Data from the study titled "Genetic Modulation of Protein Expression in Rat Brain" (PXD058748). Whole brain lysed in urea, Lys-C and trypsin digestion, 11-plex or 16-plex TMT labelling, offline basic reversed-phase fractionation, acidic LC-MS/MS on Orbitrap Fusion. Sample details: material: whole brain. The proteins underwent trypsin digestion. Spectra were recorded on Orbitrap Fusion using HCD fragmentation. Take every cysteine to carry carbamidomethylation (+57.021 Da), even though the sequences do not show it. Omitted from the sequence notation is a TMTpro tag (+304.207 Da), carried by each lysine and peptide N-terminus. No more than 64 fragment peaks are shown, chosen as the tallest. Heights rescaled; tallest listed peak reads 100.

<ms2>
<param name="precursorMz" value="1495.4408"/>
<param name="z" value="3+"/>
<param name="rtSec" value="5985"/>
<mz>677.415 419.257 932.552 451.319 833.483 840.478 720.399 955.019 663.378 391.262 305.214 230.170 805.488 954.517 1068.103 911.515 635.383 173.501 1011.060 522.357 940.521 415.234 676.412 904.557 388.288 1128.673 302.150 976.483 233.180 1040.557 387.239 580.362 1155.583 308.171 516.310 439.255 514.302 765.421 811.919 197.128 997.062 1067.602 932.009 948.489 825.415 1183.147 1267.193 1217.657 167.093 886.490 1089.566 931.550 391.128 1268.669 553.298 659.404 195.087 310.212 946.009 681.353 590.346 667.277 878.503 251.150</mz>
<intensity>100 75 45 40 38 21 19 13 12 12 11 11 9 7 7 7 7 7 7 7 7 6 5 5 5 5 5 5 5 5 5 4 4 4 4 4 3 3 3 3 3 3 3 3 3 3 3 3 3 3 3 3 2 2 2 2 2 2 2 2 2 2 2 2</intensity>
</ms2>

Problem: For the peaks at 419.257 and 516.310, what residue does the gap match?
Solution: The gap equals 97.053 and corresponds to proline (P), which has a residue mass of 97.053.

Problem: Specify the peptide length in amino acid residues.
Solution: Its length is 34 residues.

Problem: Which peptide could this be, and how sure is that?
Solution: NPFGLVPVLENTQGHLITESVITCEYLDEAYPEK (99%)

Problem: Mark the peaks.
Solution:
| m/z | ion |
|---|---|
| 451.319 | y1 |
| 580.362 | y2 |
| 677.415 | y3 |
| 840.478 | y4 |
| 911.515 | y5 |
| 1040.557 | y6 |
| 1155.583 | y7 |
| 1268.669 | y8 |
| 419.257 | b1 |
| 516.310 | b2 |
| 663.378 | b3 |
| 720.399 | b4 |
| 833.483 | b5 |
| 932.552 | b6 |
| 1128.673 | b8 |
| 954.517 | b15++ |
| 1011.060 | b16++ |
| 1067.602 | b17++ |
| 659.404 | y3-H2O |
| 946.009 | b15-NH3++ |
| 1217.657 | b20-NH3++ |
| 1267.193 | b21-NH3++ |
| 391.262 | a1 |
| 635.383 | a3 |
| 805.488 | a5 |
| 904.557 | a6 |
| 167.093 | GH-CO internal |
| 195.087 | GH internal |
| 197.128 | VP internal |
| 251.150 | HL internal |
| 302.150 | PFG internal |
| 308.171 | GHL internal |
| 310.212 | LVP internal |
| 391.128 | TCE internal |
| 415.234 | PFGL internal |
| 439.255 | PVLE internal |
| 514.302 | PFGLV internal |
| 553.298 | PVLEN internal |
| 305.214 | whole tag |
| 955.019 | b15++ M+1 |
| 1068.103 | b17++ M+1 |

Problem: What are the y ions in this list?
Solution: y1, y2, y3, y4, y5, y6, y7 and y8.

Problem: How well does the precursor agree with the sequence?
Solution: Referenced to the computed m/z of 1495.4445, the error is -2.5 ppm.

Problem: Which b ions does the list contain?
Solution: b1, b2, b3, b4, b5, b6, b8, b15, b16 and b17.

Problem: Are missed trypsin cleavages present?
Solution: No, none.